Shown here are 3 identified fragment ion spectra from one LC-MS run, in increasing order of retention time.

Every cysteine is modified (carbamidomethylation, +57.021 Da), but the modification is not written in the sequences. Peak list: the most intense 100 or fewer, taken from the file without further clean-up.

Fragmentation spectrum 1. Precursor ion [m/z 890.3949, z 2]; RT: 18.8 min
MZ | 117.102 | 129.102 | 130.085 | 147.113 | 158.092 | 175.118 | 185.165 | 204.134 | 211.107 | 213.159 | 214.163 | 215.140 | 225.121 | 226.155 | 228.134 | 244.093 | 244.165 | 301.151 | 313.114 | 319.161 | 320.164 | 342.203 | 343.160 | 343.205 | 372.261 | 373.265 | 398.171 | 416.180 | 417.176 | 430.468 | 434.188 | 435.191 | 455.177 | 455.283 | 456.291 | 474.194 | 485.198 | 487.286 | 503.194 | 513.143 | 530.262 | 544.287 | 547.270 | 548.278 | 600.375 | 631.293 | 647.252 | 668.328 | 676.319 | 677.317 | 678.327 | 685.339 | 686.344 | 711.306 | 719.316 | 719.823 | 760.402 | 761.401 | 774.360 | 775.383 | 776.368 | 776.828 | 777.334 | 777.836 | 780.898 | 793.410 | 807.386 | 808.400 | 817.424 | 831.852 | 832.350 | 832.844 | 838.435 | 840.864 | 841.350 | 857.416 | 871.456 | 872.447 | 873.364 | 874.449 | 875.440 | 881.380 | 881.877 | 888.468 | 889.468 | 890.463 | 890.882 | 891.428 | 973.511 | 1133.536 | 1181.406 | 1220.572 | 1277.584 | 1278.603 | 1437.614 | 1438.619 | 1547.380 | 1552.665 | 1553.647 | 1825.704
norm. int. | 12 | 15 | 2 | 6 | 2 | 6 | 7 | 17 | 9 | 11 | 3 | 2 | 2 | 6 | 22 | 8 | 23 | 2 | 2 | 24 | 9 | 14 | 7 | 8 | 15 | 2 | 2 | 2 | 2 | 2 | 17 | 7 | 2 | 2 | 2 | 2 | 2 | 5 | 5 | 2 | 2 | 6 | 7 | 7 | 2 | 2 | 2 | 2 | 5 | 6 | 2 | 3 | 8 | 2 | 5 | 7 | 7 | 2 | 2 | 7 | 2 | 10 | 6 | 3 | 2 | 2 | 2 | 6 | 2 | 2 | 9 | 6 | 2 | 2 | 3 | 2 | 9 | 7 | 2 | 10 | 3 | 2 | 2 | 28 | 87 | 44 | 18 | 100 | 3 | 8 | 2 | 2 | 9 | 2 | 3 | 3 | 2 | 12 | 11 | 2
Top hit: VQDCGSCVNCLDKPK (confidence 99%)
Identified fragments:
147.113 → y1
244.165 → y2
372.261 → y3
487.286 → y4
600.375 → y5
760.402 → y6
874.449 → y7
973.511 → y8
1133.536 → y9
1220.572 → y10
1277.584 → y11
1437.614 → y12
719.316 → y12++
1552.665 → y13
776.828 → y13++
840.864 → y14++
228.134 → b2
343.160 → b3
503.194 → b4
647.252 → b6
129.102 → y1-H2O
130.085 → y1-NH3
226.155 → y2-H2O
857.416 → y7-NH3
831.852 → y14-H2O++
832.350 → y14-NH3++
211.107 → b2-NH3
881.380 → prec-H2O++
373.265 → y3 iso1
719.823 → y12++ iso1
761.401 → y6 iso1
777.334 → y13++ iso1
777.836 → y13++ iso2
881.877 → prec-H2O++ iso1
1438.619 → y12 iso1

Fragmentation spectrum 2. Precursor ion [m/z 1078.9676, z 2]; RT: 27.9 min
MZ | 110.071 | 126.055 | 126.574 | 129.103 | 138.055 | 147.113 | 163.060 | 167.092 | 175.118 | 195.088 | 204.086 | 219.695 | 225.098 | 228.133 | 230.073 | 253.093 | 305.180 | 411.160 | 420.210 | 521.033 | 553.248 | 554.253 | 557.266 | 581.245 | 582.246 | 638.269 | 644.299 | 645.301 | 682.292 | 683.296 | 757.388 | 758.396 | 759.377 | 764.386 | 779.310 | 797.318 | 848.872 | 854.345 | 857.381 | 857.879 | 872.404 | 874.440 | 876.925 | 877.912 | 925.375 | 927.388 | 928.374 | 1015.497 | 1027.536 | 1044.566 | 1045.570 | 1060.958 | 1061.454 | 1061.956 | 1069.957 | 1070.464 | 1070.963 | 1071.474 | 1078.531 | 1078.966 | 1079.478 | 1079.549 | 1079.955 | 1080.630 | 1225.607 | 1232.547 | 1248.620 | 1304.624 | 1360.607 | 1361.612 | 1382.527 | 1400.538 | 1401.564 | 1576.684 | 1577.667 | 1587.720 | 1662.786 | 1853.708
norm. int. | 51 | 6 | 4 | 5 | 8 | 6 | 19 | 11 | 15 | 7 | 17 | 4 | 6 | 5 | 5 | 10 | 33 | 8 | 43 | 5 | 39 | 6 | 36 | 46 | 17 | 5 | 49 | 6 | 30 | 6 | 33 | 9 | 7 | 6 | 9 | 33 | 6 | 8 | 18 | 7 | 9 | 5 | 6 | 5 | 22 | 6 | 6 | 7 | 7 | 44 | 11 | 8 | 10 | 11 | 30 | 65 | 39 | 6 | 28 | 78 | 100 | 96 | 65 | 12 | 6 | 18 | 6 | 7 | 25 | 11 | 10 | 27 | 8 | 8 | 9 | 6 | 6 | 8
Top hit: (pyro)-QFQGHTDGASCIDISHDGTK (confidence 99%)
Identified fragments:
147.113 → y1
305.180 → y3
420.210 → y4
557.266 → y5
644.299 → y6
757.388 → y7
872.404 → y8
1232.547 → y11
1360.607 → y13
1576.684 → y15
857.381 → y16++
581.245 → b5
682.292 → b6
797.318 → b7
854.345 → b8
925.375 → b9
1400.538 → b13
129.103 → y1-H2O
848.872 → y16-NH3++
779.310 → b7-H2O
1382.527 → b13-H2O
553.248 → a5
1069.957 → prec-H2O++
1070.464 → prec-NH3++
1078.966 → prec++
167.092 → GH-CO internal
195.088 → GH internal
225.098 → SH internal
253.093 → HD internal
411.160 → GHTD internal
110.071 → imm. H
554.253 → a5 iso1
582.246 → b5 iso1
645.301 → y6 iso1
683.296 → b6 iso1
758.396 → y7 iso1
857.879 → y16++ iso1
1070.963 → prec-NH3++ iso1
1361.612 → y13 iso1

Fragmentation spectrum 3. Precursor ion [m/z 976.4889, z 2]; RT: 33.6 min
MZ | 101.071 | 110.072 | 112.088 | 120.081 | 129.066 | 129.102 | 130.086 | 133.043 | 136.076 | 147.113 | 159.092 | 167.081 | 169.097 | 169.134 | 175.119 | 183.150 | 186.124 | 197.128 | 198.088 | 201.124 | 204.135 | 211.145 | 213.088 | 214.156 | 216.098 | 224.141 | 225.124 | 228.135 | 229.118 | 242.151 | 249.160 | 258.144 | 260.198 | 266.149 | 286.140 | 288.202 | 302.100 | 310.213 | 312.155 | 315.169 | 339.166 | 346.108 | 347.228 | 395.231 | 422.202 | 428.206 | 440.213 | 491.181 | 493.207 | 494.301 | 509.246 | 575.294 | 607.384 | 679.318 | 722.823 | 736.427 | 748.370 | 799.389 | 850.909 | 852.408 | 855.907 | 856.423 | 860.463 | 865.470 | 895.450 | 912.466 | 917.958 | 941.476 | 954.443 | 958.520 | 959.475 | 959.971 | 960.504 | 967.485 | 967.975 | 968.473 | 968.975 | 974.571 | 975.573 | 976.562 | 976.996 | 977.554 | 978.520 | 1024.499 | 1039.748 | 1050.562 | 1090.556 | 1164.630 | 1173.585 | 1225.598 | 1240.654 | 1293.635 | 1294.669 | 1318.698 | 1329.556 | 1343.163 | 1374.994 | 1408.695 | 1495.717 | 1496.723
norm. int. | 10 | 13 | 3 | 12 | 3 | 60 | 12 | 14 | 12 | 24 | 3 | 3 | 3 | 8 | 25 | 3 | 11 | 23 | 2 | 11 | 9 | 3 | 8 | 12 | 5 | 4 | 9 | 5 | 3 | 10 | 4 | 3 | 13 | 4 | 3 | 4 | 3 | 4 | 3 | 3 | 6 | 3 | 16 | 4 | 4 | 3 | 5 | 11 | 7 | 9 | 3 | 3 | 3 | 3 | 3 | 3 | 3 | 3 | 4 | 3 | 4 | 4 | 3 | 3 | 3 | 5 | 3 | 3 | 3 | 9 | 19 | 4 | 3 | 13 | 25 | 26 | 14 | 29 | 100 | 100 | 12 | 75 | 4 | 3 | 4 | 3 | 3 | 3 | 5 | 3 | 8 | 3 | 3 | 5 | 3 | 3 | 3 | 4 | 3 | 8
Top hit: QLNTSDENGKEELFSLK (confidence 99%)
Identified fragments:
147.113 → y1
260.198 → y2
347.228 → y3
494.301 → y4
607.384 → y5
736.427 → y6
865.470 → y7
1164.630 → y10
1408.695 → y12
1495.717 → y13
748.370 → y13++
855.907 → y15++
912.466 → y16++
242.151 → b2
129.102 → y1-H2O
130.086 → y1-NH3
224.141 → b2-H2O
225.124 → b2-NH3
339.166 → b3-NH3
440.213 → b4-NH3
101.071 → a1
214.156 → a2
967.485 → prec-H2O++
967.975 → prec-NH3++
315.169 → GKE internal
120.081 → imm. F
968.473 → prec-NH3++ iso1
968.975 → prec-NH3++ iso2

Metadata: The specimen is from Homo sapiens. Sample conditions: run type: fraction series; strain: MHCC97H; material: cells; health: hepatocellular carcinoma; method: Q Exactive, data-dependent LC-MS/MS. Fragmentation was carried out by HCD.